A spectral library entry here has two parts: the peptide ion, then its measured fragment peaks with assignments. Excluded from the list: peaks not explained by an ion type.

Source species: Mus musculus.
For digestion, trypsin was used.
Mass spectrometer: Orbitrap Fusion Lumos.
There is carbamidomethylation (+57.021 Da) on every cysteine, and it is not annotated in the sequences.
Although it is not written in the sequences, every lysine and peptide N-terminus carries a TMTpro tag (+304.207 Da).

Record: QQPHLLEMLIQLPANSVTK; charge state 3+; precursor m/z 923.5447
110.0721 | 12% [immonium H]
141.1029 | 6% [int PA-CO]
169.0985 | 4% [int PA]
283.1422 | 6% [int PAN]
305.2167 | 22% [whole tag]
370.1727 | 6% [int PANS]
398.2281 | 48% [b4²⁺]
433.2710 | 8% [b1]
451.3208 | 35% [y1]
454.7691 | 39% [b5²⁺]
511.3113 | 24% [b6²⁺]
552.3701 | 29% [y2]
561.3313 | 24% [b2]
575.8332 | 100% [b7²⁺]
641.3535 | 48% [b8²⁺]
651.4389 | 6% [y3]
697.8956 | 24% [b9²⁺]
738.4739 | 12% [y4]
795.4448 | 12% [b4]
852.5072 | 7% [y5]
908.5312 | 6% [b5]
1020.6102 | 28% [y7]
1133.7002 | 5% [y8]
1150.6472 | 7% [b7]
Certainty: secure, 99%